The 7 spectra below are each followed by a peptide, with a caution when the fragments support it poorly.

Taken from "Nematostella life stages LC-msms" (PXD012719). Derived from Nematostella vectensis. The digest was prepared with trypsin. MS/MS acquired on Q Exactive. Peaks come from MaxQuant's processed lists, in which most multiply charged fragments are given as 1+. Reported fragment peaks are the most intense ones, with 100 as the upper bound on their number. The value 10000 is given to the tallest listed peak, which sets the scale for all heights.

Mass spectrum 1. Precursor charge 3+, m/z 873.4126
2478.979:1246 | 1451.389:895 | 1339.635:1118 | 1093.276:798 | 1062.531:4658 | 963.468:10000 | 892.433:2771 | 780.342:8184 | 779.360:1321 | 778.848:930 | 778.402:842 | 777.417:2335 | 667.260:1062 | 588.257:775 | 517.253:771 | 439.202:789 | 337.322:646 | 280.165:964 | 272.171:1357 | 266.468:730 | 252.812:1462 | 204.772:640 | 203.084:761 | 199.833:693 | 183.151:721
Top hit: [+43.0058]-QHDGWLPISAMNYVADFLNMPR
Assignment confidence: less likely
Observed mass: 2617.216 Da
Fragment assignments: int AM (203.084) | y_2 (272.171) | b_7^2+ (439.202) | y_4 (517.253) | b_5 (667.260) | y_6 (777.417) | b_13^2+ (778.848) | b_6 (780.342) | y_7 (892.433) | y_8 (963.468) | y_9 (1062.531) | y_11 (1339.635)

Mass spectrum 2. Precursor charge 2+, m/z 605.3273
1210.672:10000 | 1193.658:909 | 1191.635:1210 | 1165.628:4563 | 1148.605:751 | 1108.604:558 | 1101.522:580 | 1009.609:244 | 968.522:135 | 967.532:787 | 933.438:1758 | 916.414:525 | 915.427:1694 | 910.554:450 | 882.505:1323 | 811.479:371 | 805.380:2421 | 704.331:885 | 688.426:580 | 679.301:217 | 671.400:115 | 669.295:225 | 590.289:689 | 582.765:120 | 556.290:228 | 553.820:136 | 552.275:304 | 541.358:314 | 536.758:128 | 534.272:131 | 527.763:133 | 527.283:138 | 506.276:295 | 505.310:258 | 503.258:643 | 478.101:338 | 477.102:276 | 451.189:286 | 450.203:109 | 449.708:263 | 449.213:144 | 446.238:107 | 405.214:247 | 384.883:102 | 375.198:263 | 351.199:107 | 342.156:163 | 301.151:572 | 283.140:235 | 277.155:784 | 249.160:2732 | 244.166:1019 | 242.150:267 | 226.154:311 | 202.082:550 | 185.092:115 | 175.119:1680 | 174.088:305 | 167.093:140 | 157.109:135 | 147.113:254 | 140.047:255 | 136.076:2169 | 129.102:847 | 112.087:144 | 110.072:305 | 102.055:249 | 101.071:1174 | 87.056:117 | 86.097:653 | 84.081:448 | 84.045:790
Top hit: TPEH[+57.0215]FPIRR
Assignment confidence: about even
Observed mass: 1208.640 Da
Fragment assignments: E-H2O immonium (84.045) | L/I immonium (86.097) | E immonium (102.055) | H immonium (110.072) | R-NH3 immonium (112.087) | y_1-H2O (157.109) | y_1 (175.119) | y_7^2+ (506.276) | y_4 (541.358) | b_5 (669.295) | y_5-NH3 (671.400) | y_5 (688.426) | y_6 (882.505) | y_8 (1108.604)

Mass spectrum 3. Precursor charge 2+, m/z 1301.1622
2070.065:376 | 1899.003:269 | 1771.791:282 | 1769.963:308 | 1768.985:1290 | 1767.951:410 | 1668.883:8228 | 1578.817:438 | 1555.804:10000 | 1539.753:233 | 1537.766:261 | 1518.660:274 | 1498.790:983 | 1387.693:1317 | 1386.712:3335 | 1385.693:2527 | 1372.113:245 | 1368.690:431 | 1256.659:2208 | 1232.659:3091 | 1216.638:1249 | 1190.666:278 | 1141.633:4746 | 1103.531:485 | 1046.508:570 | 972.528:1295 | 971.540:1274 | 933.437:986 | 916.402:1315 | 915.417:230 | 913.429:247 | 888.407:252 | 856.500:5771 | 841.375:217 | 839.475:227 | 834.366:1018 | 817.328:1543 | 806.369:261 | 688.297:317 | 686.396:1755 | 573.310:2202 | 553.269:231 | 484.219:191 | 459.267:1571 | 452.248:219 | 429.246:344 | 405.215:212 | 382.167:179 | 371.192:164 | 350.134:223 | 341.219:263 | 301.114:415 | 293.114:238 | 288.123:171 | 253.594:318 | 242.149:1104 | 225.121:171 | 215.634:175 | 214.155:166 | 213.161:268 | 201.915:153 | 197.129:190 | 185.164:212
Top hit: no peptide assigned
Observed mass: 2600.310 Da

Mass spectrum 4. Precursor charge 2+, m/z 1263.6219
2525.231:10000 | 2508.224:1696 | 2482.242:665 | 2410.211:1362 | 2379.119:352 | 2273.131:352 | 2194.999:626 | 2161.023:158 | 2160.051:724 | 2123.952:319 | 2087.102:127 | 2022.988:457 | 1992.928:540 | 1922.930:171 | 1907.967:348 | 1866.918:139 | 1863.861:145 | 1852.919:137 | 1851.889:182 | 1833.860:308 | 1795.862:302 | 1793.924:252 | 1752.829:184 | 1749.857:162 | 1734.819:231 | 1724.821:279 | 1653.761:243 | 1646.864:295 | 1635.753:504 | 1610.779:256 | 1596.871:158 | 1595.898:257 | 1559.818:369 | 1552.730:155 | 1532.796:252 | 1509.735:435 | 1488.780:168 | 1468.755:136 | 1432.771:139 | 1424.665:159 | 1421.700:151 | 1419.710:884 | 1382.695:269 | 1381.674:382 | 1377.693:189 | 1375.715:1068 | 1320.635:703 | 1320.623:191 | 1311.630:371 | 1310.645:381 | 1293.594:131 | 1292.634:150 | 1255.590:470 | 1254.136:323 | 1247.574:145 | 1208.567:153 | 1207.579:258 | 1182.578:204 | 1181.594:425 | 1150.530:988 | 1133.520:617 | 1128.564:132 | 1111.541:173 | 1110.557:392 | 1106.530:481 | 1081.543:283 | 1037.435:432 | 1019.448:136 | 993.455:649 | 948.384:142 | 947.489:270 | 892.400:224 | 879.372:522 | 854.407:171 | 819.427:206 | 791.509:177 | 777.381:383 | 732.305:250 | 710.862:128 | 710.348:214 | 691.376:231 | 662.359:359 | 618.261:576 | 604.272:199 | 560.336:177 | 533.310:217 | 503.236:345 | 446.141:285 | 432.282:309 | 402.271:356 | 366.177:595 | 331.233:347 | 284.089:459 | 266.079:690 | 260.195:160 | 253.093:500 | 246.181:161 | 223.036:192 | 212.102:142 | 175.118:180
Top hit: DHLHDNFSALGLVLTDDEMAAIK via the M+1 peak
Assignment confidence: almost certain
Formula: C110H173N29O37S
Explained intensity: 65%
Observed mass: 2525.229 Da (M+1 peak)
Fragment assignments: b_2 (253.093) | y_2 (260.195) | y_3 (331.233) | b_3 (366.177) | y_4 (402.271) | b_4 (503.236) | y_5 (533.310) | b_11^2+ (604.272) | b_5 (618.261) | y_6 (662.359) | b_13^2+ (710.348) | b_6 (732.305) | y_7 (777.381) | b_7 (879.372) | y_8 (892.400) | b_8-H2O (948.384) | y_9 (993.455) | b_9-H2O (1019.448) | b_9 (1037.435) | y_10 (1106.530) | y_21-NH3^2+ (1128.564) | b_21^2+ (1133.520) | b_10 (1150.530) | precursor-H2O^2+ (1254.136) | a_12 (1292.634) | b_12 (1320.635) | y_13 (1375.715) | b_13 (1419.710) | y_14 (1488.780) | b_14 (1532.796) | y_15 (1559.818) | y_16 (1646.864) | y_17 (1793.924) | b_17 (1863.861) | y_18 (1907.967) | b_18 (1992.928) | y_19 (2022.988) | b_19 (2123.952) | y_20 (2160.051) | b_20 (2194.999) | y_21 (2273.131) | b_22 (2379.119) | y_22 (2410.211) | precursor (2525.231)

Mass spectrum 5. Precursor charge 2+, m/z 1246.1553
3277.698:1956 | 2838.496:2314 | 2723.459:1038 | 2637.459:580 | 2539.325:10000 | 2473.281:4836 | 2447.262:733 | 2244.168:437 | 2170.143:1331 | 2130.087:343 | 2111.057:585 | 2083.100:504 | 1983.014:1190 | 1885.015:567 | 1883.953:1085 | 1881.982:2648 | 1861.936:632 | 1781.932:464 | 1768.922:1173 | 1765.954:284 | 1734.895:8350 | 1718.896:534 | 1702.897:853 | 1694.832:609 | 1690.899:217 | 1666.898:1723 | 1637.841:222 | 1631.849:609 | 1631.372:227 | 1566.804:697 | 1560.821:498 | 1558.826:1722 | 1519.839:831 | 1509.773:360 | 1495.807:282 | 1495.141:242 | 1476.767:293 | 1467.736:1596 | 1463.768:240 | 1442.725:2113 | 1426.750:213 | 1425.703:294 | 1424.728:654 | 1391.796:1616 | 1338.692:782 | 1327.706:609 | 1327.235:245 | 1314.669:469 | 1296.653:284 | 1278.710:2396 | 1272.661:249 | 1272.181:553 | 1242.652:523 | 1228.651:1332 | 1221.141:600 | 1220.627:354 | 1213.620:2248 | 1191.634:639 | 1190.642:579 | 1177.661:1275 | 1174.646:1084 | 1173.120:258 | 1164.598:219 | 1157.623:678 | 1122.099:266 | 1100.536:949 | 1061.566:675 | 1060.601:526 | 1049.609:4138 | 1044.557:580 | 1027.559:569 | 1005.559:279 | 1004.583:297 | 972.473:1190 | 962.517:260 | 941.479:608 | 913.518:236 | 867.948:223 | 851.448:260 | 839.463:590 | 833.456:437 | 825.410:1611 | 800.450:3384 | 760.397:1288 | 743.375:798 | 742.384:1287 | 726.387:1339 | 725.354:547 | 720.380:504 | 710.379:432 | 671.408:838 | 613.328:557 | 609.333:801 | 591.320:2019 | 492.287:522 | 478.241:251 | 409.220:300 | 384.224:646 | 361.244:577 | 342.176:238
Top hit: AHISSITDFQLTQPLLSFMITK
Assignment confidence: highly likely
Formula: C114H183N27O33S
Error: -9.3 ppm
Explained intensity: 32%
Observed mass: 2490.296 Da
Fragment assignments: y_3 (361.244) | b_4 (409.220) | b_5-H2O (478.241) | y_4 (492.287) | b_6-H2O (591.320) | b_6 (609.333) | b_7 (710.379) | y_6 (726.387) | b_8 (825.410) | y_7 (839.463) | b_9 (972.473) | y_9 (1049.609) | b_10 (1100.536) | b_21-NH3^2+ (1164.598) | b_21^2+ (1173.120) | y_10 (1177.661) | b_11 (1213.620) | y_11 (1278.710) | b_12-H2O (1296.653) | b_12 (1314.669) | y_12 (1391.796) | b_13-H2O (1424.728) | b_13-NH3 (1425.703) | b_13 (1442.725) | y_13 (1519.839) | y_14 (1666.898) | b_16 (1765.954) | y_15 (1781.932) | b_18-NH3 (1983.014) | y_18 (2083.100) | y_19 (2170.143) | b_20 (2244.168)

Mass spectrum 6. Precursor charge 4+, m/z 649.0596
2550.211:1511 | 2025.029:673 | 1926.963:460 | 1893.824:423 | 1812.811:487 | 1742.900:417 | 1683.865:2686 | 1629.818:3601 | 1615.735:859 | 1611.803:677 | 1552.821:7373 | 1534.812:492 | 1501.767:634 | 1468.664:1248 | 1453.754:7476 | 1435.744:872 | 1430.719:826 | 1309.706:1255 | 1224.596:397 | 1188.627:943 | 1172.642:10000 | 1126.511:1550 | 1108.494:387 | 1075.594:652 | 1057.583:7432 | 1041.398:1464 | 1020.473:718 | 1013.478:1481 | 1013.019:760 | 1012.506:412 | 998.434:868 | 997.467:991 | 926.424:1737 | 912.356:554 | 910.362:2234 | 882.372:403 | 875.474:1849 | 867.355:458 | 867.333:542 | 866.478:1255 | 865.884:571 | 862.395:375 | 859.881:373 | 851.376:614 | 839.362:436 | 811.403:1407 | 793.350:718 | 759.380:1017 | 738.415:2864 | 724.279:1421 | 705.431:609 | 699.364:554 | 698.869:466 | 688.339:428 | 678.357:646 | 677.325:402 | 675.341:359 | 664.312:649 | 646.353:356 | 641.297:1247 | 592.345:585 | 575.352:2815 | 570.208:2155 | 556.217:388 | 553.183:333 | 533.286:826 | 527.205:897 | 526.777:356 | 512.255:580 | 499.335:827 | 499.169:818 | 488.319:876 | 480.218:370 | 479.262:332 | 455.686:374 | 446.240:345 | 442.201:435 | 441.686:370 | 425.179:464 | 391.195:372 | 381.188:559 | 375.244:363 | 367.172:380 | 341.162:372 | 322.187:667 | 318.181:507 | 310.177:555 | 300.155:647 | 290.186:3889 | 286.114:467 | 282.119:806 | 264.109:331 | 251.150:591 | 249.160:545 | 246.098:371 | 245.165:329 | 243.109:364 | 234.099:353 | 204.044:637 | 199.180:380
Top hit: [+43.0058]-C[+57.0215]GTHAPGWMVGSHPSLHYSLVTR
Assignment confidence: more likely than not
Observed mass: 2592.209 Da
Fragment assignments: b_1 (204.044) | int LH (251.150) | int GSH-H2O (264.109) | int GSH (282.119) | int PGW (341.162) | int GTHA (367.172) | int VGSH (381.188) | b_8^2+ (455.686) | y_4 (488.319) | b_4 (499.169) | b_5 (570.208) | y_5 (575.352) | y_11-H2O^2+ (646.353) | y_18^3+ (675.341) | y_12^2+ (698.869) | y_12^2+ M+1 (699.364) | b_7 (724.279) | y_6 (738.415) | b_16^2+ (859.881) | y_7 (875.474) | a_8 (882.372) | b_8 (910.362) | y_18^2+ (1012.506) | b_9 (1041.398) | y_9-H2O (1057.583) | y_9 (1075.594) | y_10 (1172.642) | y_11 (1309.706) | y_13-H2O (1435.744) | y_13 (1453.754) | y_14-H2O (1534.812) | y_14 (1552.821) | y_15 (1683.865) | y_17 (1926.963)

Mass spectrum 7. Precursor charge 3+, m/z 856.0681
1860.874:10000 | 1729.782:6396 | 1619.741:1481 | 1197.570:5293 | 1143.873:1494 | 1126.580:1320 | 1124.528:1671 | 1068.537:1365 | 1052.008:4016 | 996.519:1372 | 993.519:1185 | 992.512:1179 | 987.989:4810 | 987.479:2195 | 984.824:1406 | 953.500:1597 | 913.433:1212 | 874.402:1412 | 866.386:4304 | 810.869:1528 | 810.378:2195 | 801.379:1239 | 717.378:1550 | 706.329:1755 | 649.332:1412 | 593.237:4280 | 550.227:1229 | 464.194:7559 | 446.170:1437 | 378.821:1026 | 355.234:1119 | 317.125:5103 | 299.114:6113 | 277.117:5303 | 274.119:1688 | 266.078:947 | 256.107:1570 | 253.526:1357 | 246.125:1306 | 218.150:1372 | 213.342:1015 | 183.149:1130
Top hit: [+43.0058]-SWFEILQC[+57.0215]YVEDHVADEALAK
Assignment confidence: highly likely
Formula: C115H168N28O37S
Error: -0.8 ppm
Explained intensity: 70%
Observed mass: 2565.182 Da
Fragment assignments: y_2 (218.150) | int FE (277.117) | b_2-H2O (299.114) | b_2 (317.125) | int ILQ (355.234) | b_3 (464.194) | b_4 (593.237) | b_5 (706.329) | y_7 (717.378) | y_14^2+ (810.378) | y_15^2+ (874.402) | y_9 (953.500) | y_17^2+ (987.479) | y_17^2+ M+1 (987.989) | y_18^2+ (1052.008) | y_10 (1068.537) | y_11 (1197.570) | y_14 (1619.741) | y_15-H2O (1729.782) | y_16 (1860.874)